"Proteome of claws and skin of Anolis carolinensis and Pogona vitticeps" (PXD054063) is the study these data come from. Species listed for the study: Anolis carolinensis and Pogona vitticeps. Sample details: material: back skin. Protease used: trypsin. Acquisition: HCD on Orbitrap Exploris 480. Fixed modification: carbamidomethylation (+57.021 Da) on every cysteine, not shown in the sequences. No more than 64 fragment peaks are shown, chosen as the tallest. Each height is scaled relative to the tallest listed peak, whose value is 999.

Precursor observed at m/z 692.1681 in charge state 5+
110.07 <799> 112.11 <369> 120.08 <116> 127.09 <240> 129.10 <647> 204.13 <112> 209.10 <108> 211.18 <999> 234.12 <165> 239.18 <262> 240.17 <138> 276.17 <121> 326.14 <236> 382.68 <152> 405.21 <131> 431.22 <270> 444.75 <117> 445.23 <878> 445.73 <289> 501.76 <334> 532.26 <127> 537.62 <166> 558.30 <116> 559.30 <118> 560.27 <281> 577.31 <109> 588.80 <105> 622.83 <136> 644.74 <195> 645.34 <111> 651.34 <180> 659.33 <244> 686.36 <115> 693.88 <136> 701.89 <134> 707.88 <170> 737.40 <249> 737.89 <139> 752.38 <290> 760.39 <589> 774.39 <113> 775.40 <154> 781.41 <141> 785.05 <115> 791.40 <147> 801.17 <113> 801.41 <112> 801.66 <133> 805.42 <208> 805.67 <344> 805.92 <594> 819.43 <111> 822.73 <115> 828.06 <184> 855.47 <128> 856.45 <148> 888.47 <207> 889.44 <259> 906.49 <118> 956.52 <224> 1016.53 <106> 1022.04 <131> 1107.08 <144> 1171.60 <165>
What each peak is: 204.13 is y2+ +GK, 560.27 is y6+, 659.33 is y7+ +V, 760.39 is y8+ +T, 888.47 is y9+ +K, 444.75 is y9++, 1016.53 is y10+ +Q, 559.30 is y11++ +T, 645.34 is y13++ +TA, 701.89 is y14++ +I, 737.40 is y15++ +A, 805.92 is y16++ +H, 537.62 is y16+++, 855.47 is y17++ +V, 956.52 is y19++ +TT, 1022.04 is y20++ +M, 1107.08 is y22++ +GL, 1171.60 is y23++ +E, 781.41 is y23+++, 239.18 is b2+ +[Delta:H(2)C(2)]-VI, 752.38 is b6+, 889.44 is b7+ +H, 501.76 is b8++ +I, 558.30 is b9++ +I, 622.83 is b10++ +E, 651.34 is b11++ +G, 707.88 is b12++ +L, 129.10 is y1-H2O+, 211.18 is a2+, 209.10 is int(HA), 110.07 is imm H, 120.08 is imm F
Peptide call: [Delta:H(2)C(2)]-VIHDNFHIIEGLMTTVHAITATQKTVDGPSGK (tentative, 45%)
Observed mass: 3455.804 Da